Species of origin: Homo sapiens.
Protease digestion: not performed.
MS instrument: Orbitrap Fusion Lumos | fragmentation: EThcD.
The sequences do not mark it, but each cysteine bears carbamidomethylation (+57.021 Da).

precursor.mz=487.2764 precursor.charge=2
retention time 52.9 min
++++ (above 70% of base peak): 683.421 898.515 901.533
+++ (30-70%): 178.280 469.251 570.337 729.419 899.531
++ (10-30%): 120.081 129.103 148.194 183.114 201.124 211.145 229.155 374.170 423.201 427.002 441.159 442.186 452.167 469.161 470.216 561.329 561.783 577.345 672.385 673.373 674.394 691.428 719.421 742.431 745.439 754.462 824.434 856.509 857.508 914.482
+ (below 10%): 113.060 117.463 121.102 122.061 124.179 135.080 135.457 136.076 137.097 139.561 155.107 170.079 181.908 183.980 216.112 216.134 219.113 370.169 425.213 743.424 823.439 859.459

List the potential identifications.
1) EVAPRLAFA 0.99

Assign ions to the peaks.
120.081 -> imm F, 201.124 -> a2, 219.113 -> y2-H2O, 561.329 -> z5, 570.337 -> c5, 577.345 -> y5, 674.394 -> y6, 683.421 -> c6, 719.421 -> b7-H2O, 729.419 -> z7, 745.439 -> y7, 754.462 -> c7, 901.533 -> c8

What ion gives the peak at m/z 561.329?
The ion z5 accounts for m/z 561.329: the last 5 residues (RLAFA), charge 1+.